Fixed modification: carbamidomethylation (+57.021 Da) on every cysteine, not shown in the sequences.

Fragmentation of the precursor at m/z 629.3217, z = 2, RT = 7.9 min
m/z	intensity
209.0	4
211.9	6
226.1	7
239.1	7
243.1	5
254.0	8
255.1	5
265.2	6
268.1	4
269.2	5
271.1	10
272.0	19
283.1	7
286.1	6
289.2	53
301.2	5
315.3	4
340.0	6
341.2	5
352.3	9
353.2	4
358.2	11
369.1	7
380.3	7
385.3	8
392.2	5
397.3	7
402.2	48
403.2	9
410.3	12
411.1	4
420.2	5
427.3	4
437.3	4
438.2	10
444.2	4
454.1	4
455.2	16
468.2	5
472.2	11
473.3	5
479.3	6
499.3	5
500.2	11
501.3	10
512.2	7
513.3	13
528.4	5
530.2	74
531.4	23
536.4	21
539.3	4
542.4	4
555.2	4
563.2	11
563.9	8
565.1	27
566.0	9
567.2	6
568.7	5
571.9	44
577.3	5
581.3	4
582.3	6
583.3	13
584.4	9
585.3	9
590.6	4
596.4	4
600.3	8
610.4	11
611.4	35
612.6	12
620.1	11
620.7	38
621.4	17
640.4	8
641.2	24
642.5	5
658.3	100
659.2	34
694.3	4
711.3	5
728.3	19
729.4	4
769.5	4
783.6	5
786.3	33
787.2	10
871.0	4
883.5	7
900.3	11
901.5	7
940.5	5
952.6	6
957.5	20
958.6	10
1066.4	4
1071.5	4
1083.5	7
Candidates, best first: {"DANGNKQQINR": 0.99}
Modifications: none
Molecular formula: C49H84N20O19
Calculated monoisotopic mass: 1256.6222 Da
Precursor mass error: +5.3 ppm
Matched intensity: 59%
Bond coverage: 10 of 10
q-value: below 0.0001
Protein match: Uncharacterized lipoprotein YgdI (ygdI, P65292)
Observed mass: 1256.629 Da
Fragment assignments: 271.1 (y2-H2O), 272.0 (y2-NH3), 283.1 (b3-H2O), 289.2 (y2), 301.2 (b3), 340.0 (b4-H2O), 358.2 (b4), 402.2 (y3), 403.2 (y3+i), 454.1 (b5-H2O), 455.2 (b5-NH3), 472.2 (b5), 513.3 (y4-NH3), 530.2 (y4), 536.4 (y9^2), 571.9 (y10^2), 582.3 (b6-H2O), 600.3 (b6), 620.7 (prec-H2O^2), 641.2 (y5-NH3), 658.3 (y5), 659.2 (y5+i), 711.3 (b7-NH3), 728.3 (b7), 729.4 (b7+i), 786.3 (y6), 787.2 (y6+i), 883.5 (y7-NH3), 900.3 (y7), 901.5 (y7+i), 940.5 (y8-NH3), 957.5 (y8), 958.6 (y8+i), 1066.4 (b10-NH3), 1071.5 (y9), 1083.5 (b10)

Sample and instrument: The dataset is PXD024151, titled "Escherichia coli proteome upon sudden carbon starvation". Species of origin: Escherichia coli. Experimental condition: material: cells. Protein cleavage by trypsin. The mass spectrometer used was LTQ Orbitrap Elite, with CID as the fragmentation method. Fragment m/z values are accurate only to about 0.5.